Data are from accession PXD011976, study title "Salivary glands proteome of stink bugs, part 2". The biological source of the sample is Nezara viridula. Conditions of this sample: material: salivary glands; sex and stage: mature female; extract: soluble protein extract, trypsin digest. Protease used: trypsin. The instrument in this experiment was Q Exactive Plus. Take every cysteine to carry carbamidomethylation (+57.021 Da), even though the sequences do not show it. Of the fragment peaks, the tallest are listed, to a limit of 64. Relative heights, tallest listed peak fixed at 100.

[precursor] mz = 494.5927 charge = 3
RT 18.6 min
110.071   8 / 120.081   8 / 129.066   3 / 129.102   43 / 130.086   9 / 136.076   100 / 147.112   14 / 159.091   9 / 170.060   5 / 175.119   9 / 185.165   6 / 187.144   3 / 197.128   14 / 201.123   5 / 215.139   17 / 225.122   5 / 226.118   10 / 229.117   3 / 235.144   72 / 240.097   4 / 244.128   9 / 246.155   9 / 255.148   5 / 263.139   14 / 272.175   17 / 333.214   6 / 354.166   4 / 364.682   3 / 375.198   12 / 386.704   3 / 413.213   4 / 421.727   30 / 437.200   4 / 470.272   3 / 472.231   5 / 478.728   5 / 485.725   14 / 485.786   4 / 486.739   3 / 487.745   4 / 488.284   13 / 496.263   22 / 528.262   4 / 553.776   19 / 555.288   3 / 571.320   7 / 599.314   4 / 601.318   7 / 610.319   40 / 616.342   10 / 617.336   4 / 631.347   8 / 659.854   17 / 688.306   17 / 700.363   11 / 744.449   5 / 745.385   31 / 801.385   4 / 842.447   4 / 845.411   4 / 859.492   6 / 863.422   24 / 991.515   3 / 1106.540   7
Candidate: YVIDKYETHSVK
Estimated probability: 99%
Other contenders: none in contention
Elemental formula: C68H104N16O21
Theoretical neutral mass: 1480.7562 Da
Explained intensity: 58%
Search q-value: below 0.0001
Protein match: Phosphoribosylformylglycinamidine synthase (NEZAVI_LOCUS4577, A0A9P0E857)
Residues: 959-970
Observed mass: 1480.756 Da
Fragment annotation: 147.112 (y1); 333.214 (y3); 470.272 (y4); 571.320 (y5); 700.363 (y6); 863.422 (y7); 991.515 (y8); 496.263 (y8++); 1106.540 (y9); 553.776 (y9++); 610.319 (y10++); 659.854 (y11++); 263.139 (b2); 129.102 (y1-H2O); 130.086 (y1-NH3); 845.411 (y7-H2O); 487.745 (y8-NH3++); 601.318 (y10-H2O++); 235.144 (a2); 201.123 (int ID-CO); 229.117 (int ID); 244.128 (int DK); 110.071 (immonium H); 136.076 (immonium Y)